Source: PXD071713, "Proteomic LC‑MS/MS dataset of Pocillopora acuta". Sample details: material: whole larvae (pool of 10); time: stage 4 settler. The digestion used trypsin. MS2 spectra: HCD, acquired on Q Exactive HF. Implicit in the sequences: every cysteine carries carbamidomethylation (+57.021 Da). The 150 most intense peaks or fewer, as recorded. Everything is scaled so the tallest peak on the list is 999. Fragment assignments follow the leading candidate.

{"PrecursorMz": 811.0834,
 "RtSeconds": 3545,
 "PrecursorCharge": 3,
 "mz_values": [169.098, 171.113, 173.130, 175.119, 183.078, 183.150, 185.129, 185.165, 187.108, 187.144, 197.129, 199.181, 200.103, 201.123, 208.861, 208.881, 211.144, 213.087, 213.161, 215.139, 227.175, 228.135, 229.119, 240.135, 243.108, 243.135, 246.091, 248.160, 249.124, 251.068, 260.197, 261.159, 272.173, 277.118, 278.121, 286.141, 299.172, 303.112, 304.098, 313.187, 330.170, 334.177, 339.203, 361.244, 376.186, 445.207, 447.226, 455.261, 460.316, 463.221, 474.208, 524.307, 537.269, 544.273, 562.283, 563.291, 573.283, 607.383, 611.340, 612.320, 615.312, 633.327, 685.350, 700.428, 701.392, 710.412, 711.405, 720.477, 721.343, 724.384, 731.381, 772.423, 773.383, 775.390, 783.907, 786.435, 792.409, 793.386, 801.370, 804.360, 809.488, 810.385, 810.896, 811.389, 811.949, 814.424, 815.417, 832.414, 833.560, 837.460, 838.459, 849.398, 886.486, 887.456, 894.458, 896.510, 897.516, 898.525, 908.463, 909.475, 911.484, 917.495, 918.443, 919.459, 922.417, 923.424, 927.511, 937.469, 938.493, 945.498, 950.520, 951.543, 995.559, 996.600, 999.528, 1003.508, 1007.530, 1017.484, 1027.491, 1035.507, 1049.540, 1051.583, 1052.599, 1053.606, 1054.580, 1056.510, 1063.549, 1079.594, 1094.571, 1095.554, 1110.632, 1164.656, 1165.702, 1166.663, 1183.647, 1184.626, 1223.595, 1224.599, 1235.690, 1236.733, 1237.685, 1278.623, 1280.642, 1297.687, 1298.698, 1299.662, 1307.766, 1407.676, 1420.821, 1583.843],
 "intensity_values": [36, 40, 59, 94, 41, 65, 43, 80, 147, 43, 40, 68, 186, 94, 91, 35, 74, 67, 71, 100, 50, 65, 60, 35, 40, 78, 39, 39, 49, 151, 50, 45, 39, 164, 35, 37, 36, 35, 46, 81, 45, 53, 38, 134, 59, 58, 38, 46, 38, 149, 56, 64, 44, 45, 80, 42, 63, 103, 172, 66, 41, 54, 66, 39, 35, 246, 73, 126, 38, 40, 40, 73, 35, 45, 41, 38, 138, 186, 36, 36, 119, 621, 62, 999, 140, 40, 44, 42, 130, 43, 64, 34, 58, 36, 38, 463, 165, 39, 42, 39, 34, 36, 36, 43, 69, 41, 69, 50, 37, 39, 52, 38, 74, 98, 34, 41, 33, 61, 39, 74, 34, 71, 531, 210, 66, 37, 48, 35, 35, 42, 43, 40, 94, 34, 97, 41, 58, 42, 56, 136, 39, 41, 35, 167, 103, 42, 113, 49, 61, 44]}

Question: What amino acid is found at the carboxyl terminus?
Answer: Lysine, K.

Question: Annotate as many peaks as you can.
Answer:
260.197	y2
361.244	y3
524.307	y4
611.340	y5
710.412	y6
896.510	y8
1052.599	y10
1183.647	y11
1297.687	y12
1049.540	y20^2+
187.108	b2
334.177	b3
463.221	b4
562.283	b5
633.327	b6
922.417	b9
1035.507	b10
1280.642	y12-NH3
169.098	b2-H2O
445.207	b4-H2O
544.273	b5-H2O
615.312	b6-H2O
1017.484	b10-H2O
303.112	internal-NMG
376.186	internal-VFE
447.226	internal-FEVA
563.291	b5 M+1
897.516	y8 M+1
898.525	y8 M+2
923.424	b9 M+1
1053.606	y10 M+1
1298.698	y12 M+1

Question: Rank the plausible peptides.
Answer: SVFEVASSDLVNMGVSVVSYTIK
How sure: high, 99%
Not ruled out: none in contention

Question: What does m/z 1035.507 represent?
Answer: That peak, m/z 1035.507, is b10: the first 10 residues (SVFEVASSDL), charge 1+.

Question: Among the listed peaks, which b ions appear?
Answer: b2, b3, b4, b5, b6, b9 and b10.

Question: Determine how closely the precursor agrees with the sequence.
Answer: The computed m/z is 811.0857; the error is therefore -2.8 ppm.